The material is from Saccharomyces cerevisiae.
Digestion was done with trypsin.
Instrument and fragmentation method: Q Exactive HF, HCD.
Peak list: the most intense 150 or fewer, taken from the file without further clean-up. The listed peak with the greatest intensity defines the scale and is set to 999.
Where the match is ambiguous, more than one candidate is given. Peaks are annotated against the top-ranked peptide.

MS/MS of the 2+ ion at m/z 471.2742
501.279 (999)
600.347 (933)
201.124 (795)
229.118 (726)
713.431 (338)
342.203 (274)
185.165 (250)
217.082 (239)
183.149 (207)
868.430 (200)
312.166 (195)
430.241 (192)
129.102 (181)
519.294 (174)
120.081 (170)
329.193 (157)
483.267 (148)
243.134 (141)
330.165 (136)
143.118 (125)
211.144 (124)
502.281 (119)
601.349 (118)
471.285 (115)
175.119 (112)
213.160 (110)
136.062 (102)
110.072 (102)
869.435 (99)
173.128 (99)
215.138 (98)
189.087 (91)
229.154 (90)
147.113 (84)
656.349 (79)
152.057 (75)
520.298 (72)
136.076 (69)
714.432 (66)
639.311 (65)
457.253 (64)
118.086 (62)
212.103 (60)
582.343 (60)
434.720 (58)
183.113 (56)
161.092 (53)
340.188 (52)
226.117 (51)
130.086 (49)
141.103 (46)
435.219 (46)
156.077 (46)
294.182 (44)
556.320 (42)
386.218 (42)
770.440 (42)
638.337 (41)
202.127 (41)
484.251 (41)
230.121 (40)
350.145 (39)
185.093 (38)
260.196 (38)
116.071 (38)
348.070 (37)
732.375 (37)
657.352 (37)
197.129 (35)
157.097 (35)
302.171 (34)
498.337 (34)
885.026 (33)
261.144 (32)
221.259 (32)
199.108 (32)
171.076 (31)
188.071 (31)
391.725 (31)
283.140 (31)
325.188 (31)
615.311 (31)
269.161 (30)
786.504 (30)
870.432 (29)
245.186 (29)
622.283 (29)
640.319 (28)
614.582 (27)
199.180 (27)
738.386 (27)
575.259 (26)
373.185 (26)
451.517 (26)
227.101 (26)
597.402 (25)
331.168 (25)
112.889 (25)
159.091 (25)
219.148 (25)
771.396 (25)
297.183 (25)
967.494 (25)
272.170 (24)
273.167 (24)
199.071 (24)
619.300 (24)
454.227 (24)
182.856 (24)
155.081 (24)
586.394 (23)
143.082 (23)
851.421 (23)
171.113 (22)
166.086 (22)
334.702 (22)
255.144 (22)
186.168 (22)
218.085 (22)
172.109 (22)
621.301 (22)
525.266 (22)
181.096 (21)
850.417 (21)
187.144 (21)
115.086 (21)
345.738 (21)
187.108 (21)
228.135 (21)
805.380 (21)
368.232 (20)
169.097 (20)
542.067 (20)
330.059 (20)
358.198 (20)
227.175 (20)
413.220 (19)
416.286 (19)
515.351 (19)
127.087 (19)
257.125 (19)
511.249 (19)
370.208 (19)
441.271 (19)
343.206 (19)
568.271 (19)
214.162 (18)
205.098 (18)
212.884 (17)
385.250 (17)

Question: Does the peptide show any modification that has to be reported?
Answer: Nope.

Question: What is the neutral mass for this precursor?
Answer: Mass (neutral) 940.534 Da, computed as (m/z − 1.00728) × 2.

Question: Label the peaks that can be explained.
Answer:
| m/z | ion |
|---|---|
| 175.119 | y1 |
| 329.193 | y3 |
| 430.241 | y4 |
| 501.279 | y5 |
| 600.347 | y6 |
| 713.431 | y7 |
| 229.118 | b2 |
| 342.203 | b3 |
| 441.271 | b4 |
| 312.166 | y3-17 |
| 483.267 | y5-18 |
| 484.251 | y5-17 |
| 201.124 | a2 |
| 127.087 | internal PG-28 |
| 143.118 | internal VA-28 |
| 155.081 | internal PG |
| 171.113 | internal VA |
| 181.096 | internal TP-18 |
| 185.165 | internal LV-28 |
| 199.108 | internal TP |
| 199.180 | internal LL-28 |
| 213.160 | internal LV |
| 227.175 | internal LL |
| 186.168 | internal LV-28 isotope |
| 202.127 | a2 isotope |
| 214.162 | internal LV isotope |
| 230.121 | b2 isotope |
| 343.206 | b3 isotope |
| 502.281 | y5 isotope |
| 601.349 | y6 isotope |
| 714.432 | y7 isotope |

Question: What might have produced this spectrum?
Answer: DLLVATPGR (98%)

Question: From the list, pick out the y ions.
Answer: y1, y3, y4, y5, y6 and y7.

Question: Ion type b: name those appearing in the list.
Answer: b2, b3 and b4.